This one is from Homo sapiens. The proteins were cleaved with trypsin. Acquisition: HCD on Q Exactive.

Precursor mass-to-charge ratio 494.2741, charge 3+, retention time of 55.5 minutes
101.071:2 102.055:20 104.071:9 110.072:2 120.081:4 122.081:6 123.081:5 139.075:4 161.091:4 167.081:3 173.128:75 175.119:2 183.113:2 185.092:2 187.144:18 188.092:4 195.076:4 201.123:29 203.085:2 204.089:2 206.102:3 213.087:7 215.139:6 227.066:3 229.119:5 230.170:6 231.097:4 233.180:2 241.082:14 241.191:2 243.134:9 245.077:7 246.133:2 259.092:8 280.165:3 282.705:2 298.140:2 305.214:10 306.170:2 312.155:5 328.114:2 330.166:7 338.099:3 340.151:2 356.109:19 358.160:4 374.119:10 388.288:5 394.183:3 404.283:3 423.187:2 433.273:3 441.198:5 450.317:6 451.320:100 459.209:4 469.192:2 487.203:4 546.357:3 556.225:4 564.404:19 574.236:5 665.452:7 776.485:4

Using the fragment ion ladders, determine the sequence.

Since the precursor at m/z 494.2741 has charge 3+, its neutral mass is 1479.800 Da.

Here is the y series, read from the C-terminus and starting from water plus a proton (19.018):
y1 451.320: +432.302 = K(+304.21)
y2 564.404: +113.084 = L/I
y3 665.452: +101.048 = T
From the final y ion to the whole peptide (MH+): 815.36 = unidentified residues

The b ions, taken from the N-terminus, build up from a proton (1.007):
b2 201.123: +200.116 = possibly L/I + S, or T + V (order not shown)
b3 330.166: +129.043 = E
b4 459.209: +129.043 = E
b5 574.236: +115.027 = D

Between the cleavages of b 574.236 and y 665.452, by the precursor mass: 242.13 = possibly E + L/I (order not shown)

Putting the steps together: [200.116]EED[242.13]TLK[TMTpro]. This is not a full sequence. Read L as L or I.

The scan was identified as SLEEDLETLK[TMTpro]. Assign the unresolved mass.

SL weighs 200.116, for the gap of 200.116.
LE weighs 242.127, for the gap of 242.13.
Whole peptide: calculated 1479.799 Da, measured 1479.800.

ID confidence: 0.99
Fragment matches: 451.320 y(1), 173.128 a(2), 201.123 b(2), 102.055 E immonium, 564.404 y(2), 356.109 internal EED-H2O, 187.144 internal TL-CO, 241.082 internal EE-H2O, 374.119 internal EED, 305.214 intact tag, 243.134 internal LE, 259.092 internal EE, 213.087 internal ET-H2O, 665.452 y(3), 330.166 b(3), 245.077 internal ED, 215.139 internal TL, 229.119 internal DL, 312.155 b(3)-H2O, 441.198 b(4)-H2O, 574.236 b(5), 231.097 internal ET, 556.225 b(5)-H2O, 358.160 internal EDL, 459.209 b(4), 776.485 y(4)-H2O, 487.203 internal LEED, 227.066 internal ED-H2O, 282.705 y(2)++, 183.113 b(2)-H2O, 340.151 internal EDL-H2O